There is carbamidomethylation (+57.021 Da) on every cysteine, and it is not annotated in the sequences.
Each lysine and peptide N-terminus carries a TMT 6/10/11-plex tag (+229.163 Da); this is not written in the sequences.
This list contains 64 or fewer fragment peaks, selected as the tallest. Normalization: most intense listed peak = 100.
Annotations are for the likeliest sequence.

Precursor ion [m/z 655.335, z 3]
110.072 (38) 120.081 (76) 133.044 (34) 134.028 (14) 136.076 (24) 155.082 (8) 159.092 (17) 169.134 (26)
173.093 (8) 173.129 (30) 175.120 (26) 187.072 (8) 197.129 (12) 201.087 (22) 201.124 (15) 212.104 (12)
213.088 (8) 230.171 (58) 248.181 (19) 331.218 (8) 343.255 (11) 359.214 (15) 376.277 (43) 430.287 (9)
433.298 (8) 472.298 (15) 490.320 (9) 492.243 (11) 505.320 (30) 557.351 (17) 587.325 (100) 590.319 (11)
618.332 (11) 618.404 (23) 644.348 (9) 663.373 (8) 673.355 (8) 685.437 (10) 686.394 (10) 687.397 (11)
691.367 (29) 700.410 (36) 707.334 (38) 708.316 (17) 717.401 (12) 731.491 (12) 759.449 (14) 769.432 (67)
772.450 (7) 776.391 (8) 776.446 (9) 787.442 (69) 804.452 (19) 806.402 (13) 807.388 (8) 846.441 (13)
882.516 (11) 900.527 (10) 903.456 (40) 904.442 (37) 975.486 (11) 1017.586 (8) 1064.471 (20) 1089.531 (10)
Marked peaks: [(175.12, "y1"), (492.24, "y4"), (708.32, "y6"), (807.39, "y7"), (904.44, "y8"), (1064.47, "y9"), (359.21, "b1"), (472.30, "b2"), (587.33, "b3"), (700.41, "b4"), (787.44, "b5"), (900.53, "b6"), (769.43, "b5-H2O"), (882.52, "b6-H2O"), (331.22, "a1"), (759.45, "a5"), (133.04, "immonium C(cam)"), (230.17, "cleaved tag")]
Suggested sequence: ELN[Deamidated]ISICPVSQ[Deamidated]TSER
Conf.: confident
Calculated mass: 1962.9771 Da | Taxon: Mus musculus | Precursor neutral mass: 1962.983 Da | Residues whose order the peaks leave open: S10-Q11, T12-E14

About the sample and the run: Taxon: Mus musculus.